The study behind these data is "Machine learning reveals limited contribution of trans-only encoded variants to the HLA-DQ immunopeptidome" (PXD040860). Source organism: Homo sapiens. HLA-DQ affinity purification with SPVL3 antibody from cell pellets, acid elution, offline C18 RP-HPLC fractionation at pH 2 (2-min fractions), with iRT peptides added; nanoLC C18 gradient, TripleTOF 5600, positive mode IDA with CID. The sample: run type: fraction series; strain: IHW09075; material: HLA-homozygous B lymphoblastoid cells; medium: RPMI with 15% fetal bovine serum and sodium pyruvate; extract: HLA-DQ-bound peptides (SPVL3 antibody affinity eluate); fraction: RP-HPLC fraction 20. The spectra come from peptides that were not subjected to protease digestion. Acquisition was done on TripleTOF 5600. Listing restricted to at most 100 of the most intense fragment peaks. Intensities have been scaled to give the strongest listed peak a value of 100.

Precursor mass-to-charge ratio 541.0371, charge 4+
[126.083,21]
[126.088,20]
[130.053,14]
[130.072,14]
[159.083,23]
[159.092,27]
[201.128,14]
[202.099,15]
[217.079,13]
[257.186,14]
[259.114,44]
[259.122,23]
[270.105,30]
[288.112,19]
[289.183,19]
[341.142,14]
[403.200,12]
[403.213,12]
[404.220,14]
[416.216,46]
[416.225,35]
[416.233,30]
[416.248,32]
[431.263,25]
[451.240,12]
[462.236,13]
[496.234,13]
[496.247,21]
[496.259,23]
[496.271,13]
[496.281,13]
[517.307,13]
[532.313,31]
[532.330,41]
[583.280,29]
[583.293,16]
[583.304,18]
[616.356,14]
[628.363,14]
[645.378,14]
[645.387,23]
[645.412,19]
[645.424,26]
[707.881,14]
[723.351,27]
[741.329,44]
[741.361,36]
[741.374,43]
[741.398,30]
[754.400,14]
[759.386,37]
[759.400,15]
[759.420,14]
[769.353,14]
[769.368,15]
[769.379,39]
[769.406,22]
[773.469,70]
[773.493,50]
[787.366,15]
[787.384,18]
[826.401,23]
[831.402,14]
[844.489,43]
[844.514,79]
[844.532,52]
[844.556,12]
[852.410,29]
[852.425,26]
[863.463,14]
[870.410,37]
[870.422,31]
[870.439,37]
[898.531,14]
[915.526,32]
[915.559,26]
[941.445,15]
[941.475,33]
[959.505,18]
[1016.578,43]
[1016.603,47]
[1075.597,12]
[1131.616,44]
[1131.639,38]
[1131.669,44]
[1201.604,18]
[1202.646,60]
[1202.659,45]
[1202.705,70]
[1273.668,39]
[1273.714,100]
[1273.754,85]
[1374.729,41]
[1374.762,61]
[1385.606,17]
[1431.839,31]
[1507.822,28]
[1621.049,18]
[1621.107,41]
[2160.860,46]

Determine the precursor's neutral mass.
It is 2160.119 Da, since (m/z − 1.00728) × 4 gives that value.

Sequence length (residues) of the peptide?
The peptide is 19 residues long.

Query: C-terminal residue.
K = lysine.

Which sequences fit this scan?
1. EDLRSWTAADTAAQITQRK (confidence 0.99)

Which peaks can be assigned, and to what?
y3 at 431.263; y4 at 532.313; y5 at 645.412; y6 at 773.469; y7 at 844.489; y8 at 915.526; y9 at 1016.578; y10 at 1131.616; y11 at 1202.646; y12 at 1273.668; y13 at 1374.729; b6 at 787.366; y5-NH3 at 628.363; y8-NH3 at 898.531; b4-H2O at 496.247; b5-H2O at 583.280; b6-H2O at 769.368; b7-H2O at 870.410; b8-H2O at 941.445; a2 at 217.079; ADT-H2O internal at 270.105; ADT internal at 288.112; immonium W at 159.092

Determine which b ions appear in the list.
b6.